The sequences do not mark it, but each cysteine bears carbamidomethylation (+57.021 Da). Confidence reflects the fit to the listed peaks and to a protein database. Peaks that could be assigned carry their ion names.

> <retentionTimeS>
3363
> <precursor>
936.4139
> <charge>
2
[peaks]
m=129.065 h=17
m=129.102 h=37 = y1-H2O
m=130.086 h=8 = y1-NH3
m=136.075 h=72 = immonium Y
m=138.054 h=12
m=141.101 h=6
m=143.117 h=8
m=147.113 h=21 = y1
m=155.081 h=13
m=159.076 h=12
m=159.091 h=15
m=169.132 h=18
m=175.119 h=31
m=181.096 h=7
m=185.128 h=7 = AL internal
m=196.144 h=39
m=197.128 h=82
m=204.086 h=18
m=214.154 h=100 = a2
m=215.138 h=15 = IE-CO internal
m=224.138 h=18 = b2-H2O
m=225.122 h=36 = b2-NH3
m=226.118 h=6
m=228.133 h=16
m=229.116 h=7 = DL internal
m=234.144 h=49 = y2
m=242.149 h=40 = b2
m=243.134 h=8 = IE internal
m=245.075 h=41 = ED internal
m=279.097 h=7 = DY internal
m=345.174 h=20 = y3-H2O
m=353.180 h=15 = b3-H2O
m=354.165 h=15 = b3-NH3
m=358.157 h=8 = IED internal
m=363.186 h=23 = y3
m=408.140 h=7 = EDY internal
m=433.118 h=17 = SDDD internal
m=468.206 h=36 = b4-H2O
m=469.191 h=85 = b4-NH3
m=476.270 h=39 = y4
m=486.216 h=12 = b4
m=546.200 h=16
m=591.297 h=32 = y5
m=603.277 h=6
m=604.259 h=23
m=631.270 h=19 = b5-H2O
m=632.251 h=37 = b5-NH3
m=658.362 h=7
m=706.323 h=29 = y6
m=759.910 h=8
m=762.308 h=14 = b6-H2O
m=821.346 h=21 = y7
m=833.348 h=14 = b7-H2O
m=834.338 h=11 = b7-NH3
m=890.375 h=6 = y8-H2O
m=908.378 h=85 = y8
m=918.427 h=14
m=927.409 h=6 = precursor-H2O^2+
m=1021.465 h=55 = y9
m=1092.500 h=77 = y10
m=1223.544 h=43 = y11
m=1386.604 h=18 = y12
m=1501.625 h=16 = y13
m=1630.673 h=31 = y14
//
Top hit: QIEDYMALSDDDLESK
Probability correct: 0.99
Molecular formula: C78H122N18O33S | Theoretical neutral mass: 1870.8142 Da | Error: -0.5 ppm | Backbone bonds with an ion: 14 of 15 | Source protein: Thioredoxin domain-containing protein (PTTT1_LOCUS926, A0A8J9T430) | Residues: 97-112 | Organism: Phaeodactylum tricornutum | Precursor neutral mass: 1870.813 Da | Order not fixed by the main ion series: Q1-I2

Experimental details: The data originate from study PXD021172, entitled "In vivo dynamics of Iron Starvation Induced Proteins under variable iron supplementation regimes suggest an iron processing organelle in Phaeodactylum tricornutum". The sample derives from Phaeodactylum tricornutum. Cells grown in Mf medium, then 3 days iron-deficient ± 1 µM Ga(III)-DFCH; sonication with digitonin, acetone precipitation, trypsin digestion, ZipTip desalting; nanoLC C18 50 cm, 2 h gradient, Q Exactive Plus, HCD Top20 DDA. Protein cleavage by trypsin. These spectra were measured on Q Exactive Plus.